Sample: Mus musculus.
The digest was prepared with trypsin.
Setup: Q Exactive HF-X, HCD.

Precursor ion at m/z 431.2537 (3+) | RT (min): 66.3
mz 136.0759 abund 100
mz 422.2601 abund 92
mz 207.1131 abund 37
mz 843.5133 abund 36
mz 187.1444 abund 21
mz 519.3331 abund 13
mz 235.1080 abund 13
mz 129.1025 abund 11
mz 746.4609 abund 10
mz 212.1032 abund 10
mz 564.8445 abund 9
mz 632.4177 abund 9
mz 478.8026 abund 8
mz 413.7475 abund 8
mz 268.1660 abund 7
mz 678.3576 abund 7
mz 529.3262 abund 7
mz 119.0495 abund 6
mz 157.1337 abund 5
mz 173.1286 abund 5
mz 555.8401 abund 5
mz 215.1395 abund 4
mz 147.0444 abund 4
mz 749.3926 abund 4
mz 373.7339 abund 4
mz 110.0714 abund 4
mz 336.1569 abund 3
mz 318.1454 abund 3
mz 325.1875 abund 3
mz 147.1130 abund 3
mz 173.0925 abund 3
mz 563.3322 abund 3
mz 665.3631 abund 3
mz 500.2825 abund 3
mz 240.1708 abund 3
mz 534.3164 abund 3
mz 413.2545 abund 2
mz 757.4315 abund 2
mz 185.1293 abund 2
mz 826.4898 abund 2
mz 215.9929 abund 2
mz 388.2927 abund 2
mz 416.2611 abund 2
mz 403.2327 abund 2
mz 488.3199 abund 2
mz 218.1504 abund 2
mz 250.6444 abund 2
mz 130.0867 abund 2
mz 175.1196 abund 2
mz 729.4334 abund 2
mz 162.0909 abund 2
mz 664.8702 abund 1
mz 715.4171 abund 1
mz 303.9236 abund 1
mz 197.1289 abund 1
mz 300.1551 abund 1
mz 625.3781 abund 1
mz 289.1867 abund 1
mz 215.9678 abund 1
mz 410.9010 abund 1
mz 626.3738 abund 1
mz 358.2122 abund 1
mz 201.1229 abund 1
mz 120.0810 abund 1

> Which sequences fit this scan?
YATLPNIMK[Trimethyl]AK (confidence 90%)

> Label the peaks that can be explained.
m/z 129.1025: y1-H2O
m/z 130.0867: y1-NH3
m/z 136.0759: immonium Y
m/z 147.1130: y1
m/z 173.0925: internal AT
m/z 187.1444: internal TL-CO
m/z 197.1289: internal TL-H2O
m/z 201.1229: y2-NH3
m/z 207.1131: a2
m/z 212.1032: internal PN
m/z 215.1395: internal TL
m/z 218.1504: y2
m/z 235.1080: b2
m/z 318.1454: b3-H2O
m/z 325.1875: internal LPN
m/z 336.1569: b3
m/z 373.7339: y6²⁺
m/z 388.2927: y3
m/z 413.7475: y7-NH3²⁺
m/z 422.2601: y7²⁺
m/z 478.8026: y8²⁺
m/z 519.3331: y4
m/z 529.3262: y9²⁺
m/z 555.8401: y10-H2O²⁺
m/z 564.8445: y10²⁺
m/z 626.3738: internal PNIMK[Trimethyl]
m/z 632.4177: y5
m/z 729.4334: y6-NH3
m/z 746.4609: y6
m/z 826.4898: y7-NH3
m/z 843.5133: y7

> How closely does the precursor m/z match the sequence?
Error +1.8 ppm vs. calculated m/z 431.2529.